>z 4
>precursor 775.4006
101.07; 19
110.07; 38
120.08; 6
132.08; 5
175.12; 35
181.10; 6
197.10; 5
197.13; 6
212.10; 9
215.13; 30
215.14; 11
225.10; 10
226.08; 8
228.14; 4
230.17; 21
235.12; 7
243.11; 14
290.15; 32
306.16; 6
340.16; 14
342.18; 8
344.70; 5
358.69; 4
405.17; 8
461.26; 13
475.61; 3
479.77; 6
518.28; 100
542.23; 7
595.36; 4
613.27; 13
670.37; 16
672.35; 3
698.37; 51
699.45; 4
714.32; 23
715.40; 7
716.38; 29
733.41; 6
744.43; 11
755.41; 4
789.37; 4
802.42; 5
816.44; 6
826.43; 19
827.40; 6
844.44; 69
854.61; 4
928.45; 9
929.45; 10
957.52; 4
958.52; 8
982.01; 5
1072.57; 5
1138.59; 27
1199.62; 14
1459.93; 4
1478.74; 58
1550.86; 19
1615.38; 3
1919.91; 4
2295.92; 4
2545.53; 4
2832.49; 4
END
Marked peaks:
y1: 175.12
y2: 290.15
y3: 405.17
y4: 542.23
y5: 613.27
y6: 714.32
y7: 827.40
y8: 928.45
y10: 1138.59
b3: 461.26
b4: 518.28
b6: 716.38
b7: 844.44
b8: 957.52
b10: 1199.62
b6-H2O: 698.37
b7-H2O: 826.43
a7: 816.44
int SH-CO: 197.10
int LT-H2O: 197.13
int PN: 212.10
int LT: 215.14
int SH: 225.10
int IN: 228.14
int HP: 235.12
int NQ: 243.11
int PNQ: 340.16
int NQV: 342.18
Q immonium: 101.07
H immonium: 110.07
whole tag: 230.17
y8 iso1: 929.45
Leading candidate: (+229.16)-GSSGPTQINQVVSHPNQPLTITAHDDR - confident
Modified residues: a TMT 6/10/11-plex tag on the N-terminus
Calculated monoisotopic mass: 3097.5744 Da
Error: -0.3 ppm
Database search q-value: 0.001
From protein: Striatin-4 (STRN4, Q9NRL3)
Position in protein: 633-659
Species: Homo sapiens
Neutral mass: 3097.573 Da
Order not fixed by the main ion series: G1-S3, P5-T6, N9-Q10, V11-Q17, P18-L19

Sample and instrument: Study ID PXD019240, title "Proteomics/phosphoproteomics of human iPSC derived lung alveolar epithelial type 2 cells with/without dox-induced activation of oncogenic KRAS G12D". Derived from Homo sapiens. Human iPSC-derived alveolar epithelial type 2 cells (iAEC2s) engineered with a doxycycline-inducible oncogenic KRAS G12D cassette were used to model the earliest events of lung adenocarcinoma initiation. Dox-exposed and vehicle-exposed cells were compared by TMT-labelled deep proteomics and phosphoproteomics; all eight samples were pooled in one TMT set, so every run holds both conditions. Sample details: strain: iPSC line with NKX2-1 GFP and SFTPC tdTomato reporters; material: iPSC-derived alveolar epithelial type 2 cells; genotype: doxycycline-inducible KRAS G12D in AAVS1; extract: whole proteome; tmt mix: doxycycline vs vehicle. Digested with trypsin. What were the spectra measured on? Q Exactive HF-X. The software merged each recognised isotope cluster into one peak at charge 1.